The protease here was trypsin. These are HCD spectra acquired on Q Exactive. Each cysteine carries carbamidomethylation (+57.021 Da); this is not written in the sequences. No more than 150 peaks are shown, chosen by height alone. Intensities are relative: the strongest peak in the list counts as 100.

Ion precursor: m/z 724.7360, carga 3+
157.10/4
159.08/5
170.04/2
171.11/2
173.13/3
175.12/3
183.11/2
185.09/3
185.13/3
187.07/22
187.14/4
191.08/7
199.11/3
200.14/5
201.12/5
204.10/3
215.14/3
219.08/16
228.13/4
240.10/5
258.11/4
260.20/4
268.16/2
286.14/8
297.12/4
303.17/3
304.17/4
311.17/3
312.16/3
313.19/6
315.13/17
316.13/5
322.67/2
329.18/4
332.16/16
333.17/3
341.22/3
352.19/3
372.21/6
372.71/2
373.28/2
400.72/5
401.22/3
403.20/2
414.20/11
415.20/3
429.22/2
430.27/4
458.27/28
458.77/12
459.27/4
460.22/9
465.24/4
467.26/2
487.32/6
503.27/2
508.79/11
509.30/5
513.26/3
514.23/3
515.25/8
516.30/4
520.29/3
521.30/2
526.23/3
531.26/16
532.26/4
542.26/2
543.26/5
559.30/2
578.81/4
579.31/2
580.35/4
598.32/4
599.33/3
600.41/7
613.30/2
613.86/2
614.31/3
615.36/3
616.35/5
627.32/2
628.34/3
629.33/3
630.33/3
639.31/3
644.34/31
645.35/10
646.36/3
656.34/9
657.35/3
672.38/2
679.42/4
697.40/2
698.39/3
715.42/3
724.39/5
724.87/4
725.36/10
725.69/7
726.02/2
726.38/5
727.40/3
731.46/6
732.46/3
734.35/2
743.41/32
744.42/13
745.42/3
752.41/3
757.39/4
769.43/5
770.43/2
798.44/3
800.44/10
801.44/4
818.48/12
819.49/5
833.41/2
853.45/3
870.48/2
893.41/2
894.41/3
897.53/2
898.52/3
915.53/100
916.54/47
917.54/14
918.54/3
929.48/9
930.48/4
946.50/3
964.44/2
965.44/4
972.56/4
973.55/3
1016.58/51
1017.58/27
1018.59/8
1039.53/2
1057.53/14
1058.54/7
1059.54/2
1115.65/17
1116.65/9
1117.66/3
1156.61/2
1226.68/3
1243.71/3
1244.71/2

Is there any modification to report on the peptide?
Yes - oxidation on M1.

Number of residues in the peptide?
Residue count: 20.

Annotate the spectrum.
157.10 -> internal VG, 159.08 -> internal GE-28, 171.11 -> internal TP-28, 173.13 -> internal VT-28, 183.11 -> internal VT-18, 185.09 -> internal PS, 185.13 -> internal AL, 187.07 -> internal GE, 187.14 -> y3^2, 191.08 -> a2, 199.11 -> internal TP, 200.14 -> internal QV-28, 201.12 -> internal VT, 219.08 -> b2, 228.13 -> internal QV, 240.10 -> internal EQ-18, 258.11 -> internal EQ, 260.20 -> y2, 268.16 -> b3-64, 286.14 -> internal VGE, 297.12 -> internal GEQ-18, 304.17 -> a3, 311.17 -> internal QVT-18, 313.19 -> internal ALQ, 315.13 -> internal GEQ, 316.13 -> internal PSM, 329.18 -> internal QVT, 332.16 -> b3, 333.17 -> b3 iso1, 341.22 -> internal LNL, 373.28 -> y3, 414.20 -> internal VGEQ, 415.20 -> internal VGEQ iso1, 429.22 -> internal PSML, 458.27 -> y8^2, 458.77 -> y8^2 iso1, 459.27 -> y8^2 iso2, 460.22 -> b4, 467.26 -> b5-64, 487.32 -> y4, 503.27 -> a5, 508.79 -> y9^2, 509.30 -> y9^2 iso1, 531.26 -> b5, 532.26 -> b5 iso1, 543.26 -> internal PSMLN, 580.35 -> b6-64, 600.41 -> y5, 616.35 -> a6, 627.32 -> b6-17, 644.34 -> b6, 645.35 -> b6 iso1, 656.34 -> internal PSMLNL, 657.35 -> internal PSMLNL iso1, 679.42 -> b7-64, 726.38 -> b7-17, 731.46 -> y6, 732.46 -> y6 iso1, 743.41 -> b7, 744.42 -> b7 iso1, 745.42 -> b7 iso2, 800.44 -> b8, 801.44 -> b8 iso1, 818.48 -> y7, 819.49 -> y7 iso1, 897.53 -> y8-18, 915.53 -> y8, 916.54 -> y8 iso1, 917.54 -> y8 iso2, 918.54 -> y8 iso3, 929.48 -> b9, 930.48 -> b9 iso1, 1016.58 -> y9, 1017.58 -> y9 iso1, 1018.59 -> y9 iso2, 1039.53 -> b10-18, 1057.53 -> b10, 1058.54 -> b10 iso1, 1059.54 -> b10 iso2, 1115.65 -> y10, 1116.65 -> y10 iso1, 1117.66 -> y10 iso2, 1156.61 -> b11, 1226.68 -> y11-17, 1243.71 -> y11, 1244.71 -> y11 iso1

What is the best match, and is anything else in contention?
1) M(ox)ALQALVGEQVTPSMLNLLK (prob. 90%)

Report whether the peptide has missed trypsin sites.
There are none.

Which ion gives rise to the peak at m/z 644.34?
m/z 644.34 is assigned as b6, that is, the first 6 residues (MALQAL), charge 1+.